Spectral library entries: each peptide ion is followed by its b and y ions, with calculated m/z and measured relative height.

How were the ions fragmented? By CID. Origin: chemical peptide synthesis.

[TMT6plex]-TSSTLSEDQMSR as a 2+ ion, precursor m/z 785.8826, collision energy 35
m/z:262.151, i:3, label:y2; m/z:331.218, i:10, label:b1; m/z:383.163, i:1, label:y6++; m/z:393.191, i:2, label:y3; m/z:418.250, i:6, label:b2; m/z:483.221, i:4, label:y8++; m/z:505.282, i:7, label:b3; m/z:521.250, i:84, label:y4;
m/z:533.745, i:5, label:y9++; m/z:577.261, i:1, label:y10++; m/z:606.330, i:14, label:b4; m/z:620.777, i:10, label:y11++; m/z:636.277, i:25, label:y5; m/z:719.414, i:27, label:b5; m/z:765.320, i:23, label:y6; m/z:806.446, i:8, label:b6;
m/z:852.352, i:16, label:y7; m/z:935.488, i:20, label:b7; m/z:965.436, i:9, label:y8; m/z:1050.515, i:100, label:b8; m/z:1066.483, i:7, label:y9; m/z:1153.515, i:4, label:y10; m/z:1178.574, i:11, label:b9; m/z:1240.547, i:23, label:y11;
m/z:1309.614, i:6, label:b10; m/z:1396.646, i:11, label:b11

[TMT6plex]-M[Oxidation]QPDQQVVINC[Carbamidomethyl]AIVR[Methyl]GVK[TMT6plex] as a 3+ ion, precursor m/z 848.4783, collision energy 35
m/z:351.745, i:1, label:y4++; m/z:376.276, i:22, label:y1; m/z:377.206, i:9, label:b1; m/z:401.279, i:1, label:y5++; m/z:457.821, i:16, label:y6++; m/z:475.344, i:3, label:y2; m/z:493.340, i:6, label:y7++; m/z:505.264, i:20, label:b2;
m/z:532.366, i:24, label:y3; m/z:573.355, i:22, label:y8++; m/z:602.317, i:5, label:b3; m/z:630.376, i:8, label:y9++; m/z:686.918, i:18, label:y10++; m/z:702.482, i:8, label:y4; m/z:717.344, i:35, label:b4; m/z:736.453, i:11, label:y11++;
m/z:785.987, i:16, label:y12++; m/z:801.551, i:8, label:y5; m/z:914.635, i:98, label:y6; m/z:971.559, i:9, label:y15++; m/z:973.461, i:5, label:b6; m/z:985.672, i:8, label:y7; m/z:1006.535, i:8, label:b15++; m/z:1020.085, i:100, label:y16++;
m/z:1035.045, i:5, label:b16++; m/z:1072.529, i:11, label:b7; m/z:1084.579, i:34, label:b17++; m/z:1145.703, i:4, label:y8; m/z:1171.598, i:10, label:b8; m/z:1259.745, i:11, label:y9; m/z:1284.682, i:6, label:b9; m/z:1372.830, i:7, label:y10;
m/z:1471.898, i:4, label:y11; m/z:1570.966, i:2, label:y12

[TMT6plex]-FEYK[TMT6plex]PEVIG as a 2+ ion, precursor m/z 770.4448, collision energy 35
m/z:377.239, i:7, label:b1; m/z:506.281, i:18, label:b2; m/z:514.287, i:36, label:y5; m/z:562.331, i:4, label:b5++; m/z:626.853, i:100, label:b6++; m/z:669.345, i:7, label:b3; m/z:676.387, i:99, label:b7++; m/z:732.929, i:77, label:b8++;
m/z:871.545, i:10, label:y6; m/z:1026.602, i:16, label:b4; m/z:1034.608, i:16, label:y7; m/z:1163.651, i:8, label:y8; m/z:1252.698, i:1, label:b6

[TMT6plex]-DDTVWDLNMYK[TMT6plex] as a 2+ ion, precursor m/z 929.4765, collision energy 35
m/z:345.197, i:9, label:b1; m/z:376.276, i:20, label:y1; m/z:449.257, i:3, label:y5++; m/z:460.224, i:41, label:b2; m/z:539.339, i:11, label:y2; m/z:561.272, i:20, label:b3; m/z:649.344, i:1, label:y8++; m/z:660.340, i:35, label:b4;
m/z:670.380, i:14, label:y3; m/z:784.422, i:22, label:y4; m/z:846.419, i:20, label:b5; m/z:897.507, i:100, label:y5; m/z:961.446, i:72, label:b6; m/z:1012.534, i:20, label:y6; m/z:1074.531, i:17, label:b7; m/z:1188.573, i:9, label:b8;
m/z:1198.613, i:45, label:y7; m/z:1297.681, i:7, label:y8; m/z:1319.614, i:10, label:b9; m/z:1398.729, i:22, label:y9; m/z:1482.677, i:9, label:b10; m/z:1513.756, i:9, label:y10

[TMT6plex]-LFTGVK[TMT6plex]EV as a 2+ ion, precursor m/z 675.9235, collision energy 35
m/z:343.254, i:36, label:b1; m/z:490.323, i:26, label:b2; m/z:552.863, i:44, label:b6++; m/z:591.370, i:17, label:b3; m/z:604.387, i:25, label:y3; m/z:617.384, i:100, label:b7++; m/z:648.392, i:13, label:b4; m/z:703.455, i:6, label:y4;
m/z:747.460, i:13, label:b5; m/z:760.477, i:27, label:y5; m/z:861.524, i:36, label:y6; m/z:1008.593, i:59, label:y7; m/z:1104.718, i:1, label:b6

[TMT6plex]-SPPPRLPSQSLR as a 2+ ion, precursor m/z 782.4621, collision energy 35
m/z:288.203, i:2, label:y2; m/z:317.202, i:23, label:b1; m/z:375.235, i:2, label:y3; m/z:414.255, i:1, label:b2; m/z:503.294, i:1, label:y4; m/z:527.312, i:3, label:y9++; m/z:531.319, i:1, label:b8++; m/z:575.838, i:5, label:y10++;
m/z:590.326, i:1, label:y5; m/z:595.348, i:2, label:b9++; m/z:624.365, i:100, label:y11++; m/z:638.864, i:6, label:b10++; m/z:687.378, i:14, label:y6; m/z:695.406, i:18, label:b11++; m/z:764.462, i:19, label:b5; m/z:800.462, i:12, label:y7;
m/z:877.546, i:3, label:b6; m/z:974.598, i:1, label:b7; m/z:1053.616, i:1, label:y9; m/z:1061.630, i:1, label:b8; m/z:1150.669, i:2, label:y10; m/z:1189.689, i:5, label:b9; m/z:1247.722, i:8, label:y11; m/z:1276.721, i:4, label:b10;
m/z:1389.805, i:21, label:b11

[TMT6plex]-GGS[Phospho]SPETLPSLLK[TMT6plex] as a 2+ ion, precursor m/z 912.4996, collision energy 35
m/z:287.192, i:4, label:b1; m/z:344.213, i:9, label:b2; m/z:376.276, i:56, label:y1; m/z:489.360, i:18, label:y2; m/z:500.834, i:12, label:y7++; m/z:511.211, i:5, label:b3; m/z:565.355, i:1, label:y8++; m/z:598.244, i:5, label:b4;
m/z:602.444, i:13, label:y3; m/z:613.882, i:6, label:y9++; m/z:657.398, i:8, label:y10++; m/z:689.476, i:6, label:y4; m/z:695.296, i:8, label:b5; m/z:740.897, i:20, label:y11++; m/z:769.407, i:14, label:y12++; m/z:786.529, i:100, label:y5;
m/z:824.339, i:11, label:b6; m/z:899.613, i:8, label:y6; m/z:925.387, i:5, label:b7; m/z:1000.660, i:15, label:y7; m/z:1038.471, i:11, label:b8; m/z:1129.703, i:8, label:y8; m/z:1135.523, i:4, label:b9; m/z:1222.555, i:3, label:b10;
m/z:1226.756, i:41, label:y9; m/z:1313.788, i:39, label:y10; m/z:1335.640, i:3, label:b11; m/z:1448.724, i:18, label:b12; m/z:1480.786, i:12, label:y11; m/z:1537.808, i:2, label:y12

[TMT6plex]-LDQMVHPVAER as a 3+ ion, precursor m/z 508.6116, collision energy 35
m/z:175.119, i:4, label:y1; m/z:237.637, i:1, label:y4++; m/z:286.164, i:10, label:y5++; m/z:354.693, i:15, label:y6++; m/z:375.199, i:5, label:y3; m/z:404.227, i:1, label:y7++; m/z:458.281, i:17, label:b2; m/z:474.267, i:6, label:y4;
m/z:477.257, i:44, label:b6++; m/z:525.784, i:6, label:b7++; m/z:533.777, i:6, label:y9++; m/z:571.320, i:100, label:y5; m/z:575.318, i:3, label:b8++; m/z:586.340, i:11, label:b3; m/z:591.290, i:1, label:y10++; m/z:610.837, i:4, label:b9++;
m/z:675.358, i:14, label:b10++; m/z:708.379, i:18, label:y6; m/z:717.380, i:20, label:b4; m/z:807.447, i:2, label:y7; m/z:816.449, i:50, label:b5; m/z:953.508, i:5, label:b6

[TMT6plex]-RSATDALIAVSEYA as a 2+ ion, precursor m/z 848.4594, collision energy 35
m/z:253.118, i:3, label:y2; m/z:382.161, i:1, label:y3; m/z:386.271, i:1, label:b1; m/z:469.193, i:2, label:y4; m/z:473.303, i:22, label:b2; m/z:529.314, i:34, label:b8++; m/z:544.340, i:2, label:b3; m/z:564.832, i:85, label:b9++;
m/z:568.261, i:4, label:y5; m/z:614.367, i:60, label:b10++; m/z:639.298, i:3, label:y6; m/z:645.388, i:2, label:b4; m/z:657.883, i:32, label:b11++; m/z:722.404, i:100, label:b12++; m/z:752.383, i:5, label:y7; m/z:760.415, i:65, label:b5;
m/z:803.936, i:93, label:b13++; m/z:831.452, i:17, label:b6; m/z:936.504, i:4, label:y9; m/z:944.536, i:25, label:b7; m/z:1057.620, i:34, label:b8; m/z:1128.657, i:23, label:b9; m/z:1227.726, i:26, label:b10; m/z:1314.758, i:6, label:b11;
m/z:1443.800, i:7, label:b12

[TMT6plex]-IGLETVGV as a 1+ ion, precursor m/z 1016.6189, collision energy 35
m/z:343.254, i:6, label:b1; m/z:400.276, i:8, label:b2; m/z:513.360, i:15, label:b3; m/z:642.402, i:50, label:b4; m/z:743.450, i:68, label:b5; m/z:842.518, i:100, label:b6; m/z:899.540, i:42, label:b7

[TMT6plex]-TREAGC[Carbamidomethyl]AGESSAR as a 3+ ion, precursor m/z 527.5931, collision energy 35
m/z:175.119, i:50, label:y1; m/z:308.684, i:8, label:b3++; m/z:372.714, i:8, label:b5++; m/z:419.180, i:8, label:y8++; m/z:420.220, i:58, label:y4; m/z:452.729, i:17, label:b6++; m/z:483.209, i:17, label:y10++; m/z:487.319, i:17, label:b2;
m/z:488.248, i:25, label:b7++; m/z:516.758, i:67, label:b8++; m/z:549.263, i:17, label:y5; m/z:581.280, i:100, label:b9++; m/z:606.284, i:58, label:y6; m/z:624.796, i:25, label:b10++; m/z:625.781, i:25, label:y12++; m/z:668.312, i:58, label:b11++;
m/z:677.321, i:58, label:y7; m/z:703.830, i:83, label:b12++; m/z:837.352, i:8, label:y8

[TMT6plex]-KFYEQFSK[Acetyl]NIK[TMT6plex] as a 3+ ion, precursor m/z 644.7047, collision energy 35
m/z:376.276, i:52, label:y1; m/z:387.258, i:3, label:y4++; m/z:399.223, i:1, label:b4++; m/z:430.774, i:4, label:y5++; m/z:463.253, i:5, label:b5++; m/z:489.360, i:12, label:y2; m/z:504.308, i:7, label:y6++; m/z:505.334, i:3, label:b2;
m/z:536.787, i:11, label:b6++; m/z:568.337, i:3, label:y7++; m/z:580.303, i:8, label:b7++; m/z:603.403, i:22, label:y3; m/z:632.859, i:16, label:y8++; m/z:665.356, i:21, label:b8++; m/z:668.397, i:2, label:b3; m/z:714.390, i:3, label:y9++;
m/z:722.377, i:23, label:b9++; m/z:773.508, i:5, label:y4; m/z:778.919, i:100, label:b10++; m/z:787.924, i:5, label:y10++; m/z:797.440, i:4, label:b4; m/z:860.540, i:8, label:y5; m/z:925.498, i:6, label:b5; m/z:1007.609, i:1, label:y6;
m/z:1072.567, i:4, label:b6; m/z:1159.599, i:2, label:b7

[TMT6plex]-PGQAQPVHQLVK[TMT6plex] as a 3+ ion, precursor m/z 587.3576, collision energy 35
m/z:188.642, i:1, label:y1++; m/z:238.176, i:2, label:y2++; m/z:358.747, i:2, label:y4++; m/z:376.276, i:69, label:y1; m/z:384.244, i:2, label:b2; m/z:427.276, i:64, label:y5++; m/z:475.344, i:82, label:y2; m/z:476.811, i:18, label:y6++;
m/z:512.303, i:22, label:b3; m/z:522.793, i:51, label:b8++; m/z:525.337, i:26, label:y7++; m/z:589.366, i:3, label:y8++; m/z:624.885, i:2, label:y9++; m/z:643.364, i:64, label:b10++; m/z:688.914, i:1, label:y10++; m/z:692.899, i:27, label:b11++;
m/z:711.399, i:100, label:b5; m/z:716.487, i:70, label:y4; m/z:717.425, i:27, label:y11++; m/z:808.451, i:3, label:b6; m/z:853.546, i:32, label:y5; m/z:907.520, i:93, label:b7; m/z:952.614, i:2, label:y6; m/z:1044.579, i:9, label:b8;
m/z:1049.667, i:4, label:y7